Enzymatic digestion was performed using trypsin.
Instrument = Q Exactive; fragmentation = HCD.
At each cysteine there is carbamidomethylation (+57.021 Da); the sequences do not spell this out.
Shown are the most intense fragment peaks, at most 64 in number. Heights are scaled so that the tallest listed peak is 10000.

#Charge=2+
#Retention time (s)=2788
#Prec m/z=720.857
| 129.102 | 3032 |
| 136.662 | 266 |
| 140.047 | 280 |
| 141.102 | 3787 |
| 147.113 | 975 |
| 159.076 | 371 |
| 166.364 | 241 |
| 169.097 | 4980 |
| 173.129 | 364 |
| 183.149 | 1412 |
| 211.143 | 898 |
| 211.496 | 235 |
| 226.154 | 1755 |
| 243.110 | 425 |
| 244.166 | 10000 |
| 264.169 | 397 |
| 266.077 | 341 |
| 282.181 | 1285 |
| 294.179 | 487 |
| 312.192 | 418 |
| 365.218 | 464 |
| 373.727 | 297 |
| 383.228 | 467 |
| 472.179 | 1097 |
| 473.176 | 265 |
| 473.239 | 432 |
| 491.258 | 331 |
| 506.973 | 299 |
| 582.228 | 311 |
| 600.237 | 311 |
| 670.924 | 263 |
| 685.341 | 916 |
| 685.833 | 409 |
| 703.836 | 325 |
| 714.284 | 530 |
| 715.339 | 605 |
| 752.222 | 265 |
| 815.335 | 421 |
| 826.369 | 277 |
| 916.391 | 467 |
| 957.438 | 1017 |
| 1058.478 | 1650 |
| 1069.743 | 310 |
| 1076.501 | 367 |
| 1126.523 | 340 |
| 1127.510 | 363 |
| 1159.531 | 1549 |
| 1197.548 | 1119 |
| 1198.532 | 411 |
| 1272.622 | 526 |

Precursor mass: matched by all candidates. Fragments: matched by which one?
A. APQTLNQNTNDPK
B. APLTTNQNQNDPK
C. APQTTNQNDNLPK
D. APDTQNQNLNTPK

Which one? B, APLTTNQNQNDPK.

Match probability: 99%
Peaks accounted for: 244.166 y2, 169.097 b2, 141.102 a2, 129.102 y1-H2O, 226.154 y2-H2O, 1058.478 y9, 1159.531 y10, 183.149 PL-CO internal, 282.181 b3, 1197.548 b11, 472.179 NQND internal, 957.438 y8, 147.113 y1, 685.341 y12++, 211.143 PL internal, 715.339 y6, 1272.622 y11, 294.179 PLT-H2O internal, 383.228 b4, 365.218 b4-H2O, 473.239 y4, 243.110 NQ internal, 312.192 PLT internal, 264.169 b3-H2O, 826.369 y7-NH3